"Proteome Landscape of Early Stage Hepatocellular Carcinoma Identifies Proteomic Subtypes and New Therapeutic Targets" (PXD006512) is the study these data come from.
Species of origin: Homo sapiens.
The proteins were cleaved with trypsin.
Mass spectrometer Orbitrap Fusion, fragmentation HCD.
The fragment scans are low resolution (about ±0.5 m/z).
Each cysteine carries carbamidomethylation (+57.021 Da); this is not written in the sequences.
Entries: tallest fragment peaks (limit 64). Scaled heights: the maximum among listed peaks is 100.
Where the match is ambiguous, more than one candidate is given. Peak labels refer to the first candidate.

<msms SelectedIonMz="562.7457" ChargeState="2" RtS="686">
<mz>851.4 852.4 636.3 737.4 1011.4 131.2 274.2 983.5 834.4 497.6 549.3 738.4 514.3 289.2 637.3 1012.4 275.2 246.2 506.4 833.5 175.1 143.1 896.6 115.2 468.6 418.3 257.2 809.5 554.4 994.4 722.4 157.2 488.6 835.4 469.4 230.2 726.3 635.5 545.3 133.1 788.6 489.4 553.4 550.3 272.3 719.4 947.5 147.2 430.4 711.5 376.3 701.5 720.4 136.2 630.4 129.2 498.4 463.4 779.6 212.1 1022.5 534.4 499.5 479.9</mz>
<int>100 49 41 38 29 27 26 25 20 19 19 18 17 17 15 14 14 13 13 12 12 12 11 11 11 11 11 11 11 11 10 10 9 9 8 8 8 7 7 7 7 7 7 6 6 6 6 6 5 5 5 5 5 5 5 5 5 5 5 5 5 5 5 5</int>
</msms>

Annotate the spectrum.
y1-H2O 157.2
y1 175.1
a2 246.2
b2 274.2
y2 289.2
y3 418.3
y8(2+) 506.4
y4 549.3
y4+i 550.3
y5 636.3
y5+i 637.3
y6-H2O 719.4
y6 737.4
y6+i 738.4
y7-H2O 833.5
y7-NH3 834.4
y7-NH3+i 835.4
y7 851.4
y7+i 852.4
y8-NH3 994.4
y8 1011.4
y8+i 1012.4

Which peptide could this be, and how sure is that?
LCNTSMENR (99%)

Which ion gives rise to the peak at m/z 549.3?
The peak at m/z 549.3 is y4: the last 4 residues (MENR), charge 1+.